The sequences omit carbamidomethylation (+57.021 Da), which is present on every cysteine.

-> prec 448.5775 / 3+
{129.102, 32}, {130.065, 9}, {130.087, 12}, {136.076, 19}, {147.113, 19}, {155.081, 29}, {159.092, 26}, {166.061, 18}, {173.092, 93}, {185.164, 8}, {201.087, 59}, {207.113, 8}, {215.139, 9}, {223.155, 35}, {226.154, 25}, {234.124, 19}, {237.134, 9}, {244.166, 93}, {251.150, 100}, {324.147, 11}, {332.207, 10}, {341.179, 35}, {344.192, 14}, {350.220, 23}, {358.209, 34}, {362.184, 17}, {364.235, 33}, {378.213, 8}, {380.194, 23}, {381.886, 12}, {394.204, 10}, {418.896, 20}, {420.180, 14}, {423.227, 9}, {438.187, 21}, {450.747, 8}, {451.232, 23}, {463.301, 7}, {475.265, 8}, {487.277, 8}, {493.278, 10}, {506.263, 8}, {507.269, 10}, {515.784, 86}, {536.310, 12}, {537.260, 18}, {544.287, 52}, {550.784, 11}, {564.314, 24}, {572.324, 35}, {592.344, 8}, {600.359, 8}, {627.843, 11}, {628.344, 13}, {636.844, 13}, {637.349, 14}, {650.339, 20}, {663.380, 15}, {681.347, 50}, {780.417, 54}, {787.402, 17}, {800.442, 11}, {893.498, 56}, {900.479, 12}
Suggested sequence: AELHLVHWNPK - 0.99
PTMs: none; Elemental formula: C63H94N18O15; Share of listed intensity explained: 81%; Cleavages seen: 10 of 10; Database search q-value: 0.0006; Precursor neutral mass: 1342.711 Da; Specificity: one end was not made by the enzyme
Fragment matches: 147.113: y1, 244.166: y2, 358.209: y3, 544.287: y4, 681.347: y5, 341.179: y5^2, 780.417: y6, 893.498: y7, 515.784: y8^2, 344.192: y8^3, 572.324: y9^2, 381.886: y9^3, 636.844: y10^2, 201.087: b2, 451.232: b4, 564.314: b5, 663.380: b6, 800.442: b7, 550.784: b9^2, 129.102: y1-H2O, 130.087: y1-NH3, 226.154: y2-H2O, 507.269: y8-NH3^2, 627.843: y10-H2O^2, 173.092: a2, 223.155: LH-CO internal, 237.134: VH internal, 251.150: LH internal, 324.147: HW internal, 350.220: HLV internal, 362.184: ELH-H2O internal, 364.235: LHL internal, 380.194: ELH internal, 438.187: HWN internal, 463.301: LHLV internal, 487.277: HLVH internal, 493.278: ELHL internal, 537.260: VHWN internal, 159.092: W immonium, 628.344: y10-H2O^2 13C, 637.349: y10^2 13C

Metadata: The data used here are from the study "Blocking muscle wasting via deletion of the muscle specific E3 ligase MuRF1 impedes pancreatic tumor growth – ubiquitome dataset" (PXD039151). The biological material was derived from Mus musculus. Experimental condition: material: tibialis anterior muscle (pooled); extract: diGly (K-ε-GG) ubiquitin remnant peptide enrichment. Peptides were produced with trypsin as the protease. Instrument: Orbitrap Fusion Lumos (fragmentation by HCD).